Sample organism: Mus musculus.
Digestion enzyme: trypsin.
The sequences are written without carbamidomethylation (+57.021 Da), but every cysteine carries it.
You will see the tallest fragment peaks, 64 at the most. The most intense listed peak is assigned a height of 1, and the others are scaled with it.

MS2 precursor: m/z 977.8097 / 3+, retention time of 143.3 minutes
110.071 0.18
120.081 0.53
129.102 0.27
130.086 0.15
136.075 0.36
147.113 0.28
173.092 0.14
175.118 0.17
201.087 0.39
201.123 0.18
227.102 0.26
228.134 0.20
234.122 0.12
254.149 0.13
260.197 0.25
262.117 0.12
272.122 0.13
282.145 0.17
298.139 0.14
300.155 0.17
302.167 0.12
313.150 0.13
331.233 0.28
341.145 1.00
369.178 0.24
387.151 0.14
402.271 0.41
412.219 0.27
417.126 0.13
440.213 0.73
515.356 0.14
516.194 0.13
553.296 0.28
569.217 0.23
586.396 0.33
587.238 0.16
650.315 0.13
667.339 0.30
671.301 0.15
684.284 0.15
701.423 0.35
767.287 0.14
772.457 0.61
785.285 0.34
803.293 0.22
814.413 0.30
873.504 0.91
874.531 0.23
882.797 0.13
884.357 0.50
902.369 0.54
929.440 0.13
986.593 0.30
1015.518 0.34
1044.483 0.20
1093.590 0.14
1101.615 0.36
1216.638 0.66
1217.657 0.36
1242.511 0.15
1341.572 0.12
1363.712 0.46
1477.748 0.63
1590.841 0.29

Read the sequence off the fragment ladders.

With a charge of 3+, the precursor at m/z 977.8097 amounts to 2930.407 Da as a neutral molecule.

y ions read from the C-terminal end; the starting point is water plus a proton (19.018):
y1 147.113: +128.095 = K
y2 260.197: +113.084 = L/I
y3 331.233: +71.036 = A
y4 402.271: +71.038 = A
y5 515.356: +113.085 = L/I
y6 586.396: +71.040 = A
y7 701.423: +115.027 = D
y8 772.457: +71.034 = A
y9 873.504: +101.047 = T
y10 986.593: +113.089 = L/I
y11 1101.615: +115.022 = D
y12 1216.638: +115.023 = D
y13 1363.712: +147.074 = F
y14 1477.748: +114.036 = N
y15 1590.841: +113.093 = L/I
Remainder from the last y ion to MH+: 1340.57 = an unassigned stretch

b-ion series, N-terminus onward, starting at 1.007 (a proton):
b2 201.087: +200.080 = a gap that could be A + E
b3 300.155: +99.068 = V
b 587.238: +287.083 = an unassigned stretch
b 902.369: +315.131 = a gap that could be E + W
b 1242.511: +340.142 = an unassigned stretch
b 1341.572: +99.061 = V

Reading, N- to C-terminus: [200.080]V[287.083][315.131][340.142]VLNFDDLTADALAALK (unresolved stretches are given as masses). Any L could be I.

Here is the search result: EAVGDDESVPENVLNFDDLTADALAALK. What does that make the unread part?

Gap 200.080 -> EA (200.080)
Gap 287.083 -> GDD (287.075)
Gap 315.131 -> ESV (315.143)
Gap 340.142 -> PEN (340.138)
Total: 2930.403 Da calculated, 2930.407 Da from the precursor.

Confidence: 99%
Interpreted peaks:
ion	m/z
immonium F	120.08
y1-H2O	129.10
y1-NH3	130.09
y1	147.11
a2	173.09
b2	201.09
int PE	227.10
int LN	228.13
int NF-CO	234.12
y2	260.20
int NF	262.12
int VGD	272.12
b3-H2O	282.15
b3	300.16
y3	331.23
int PEN	341.15
int VGDD	387.15
y4	402.27
int GDDE	417.13
int VPEN	440.21
y5	515.36
int PENVL	553.30
b6-H2O	569.22
y6	586.40
b6	587.24
int PENVLN	667.34
y7	701.42
y8	772.46
y9	873.50
b9-H2O	884.36
b9	902.37
y10	986.59
y19(2+)	1015.52
y11	1101.62
y12	1216.64
b12	1242.51
b13	1341.57
y13	1363.71
y14	1477.75
y15	1590.84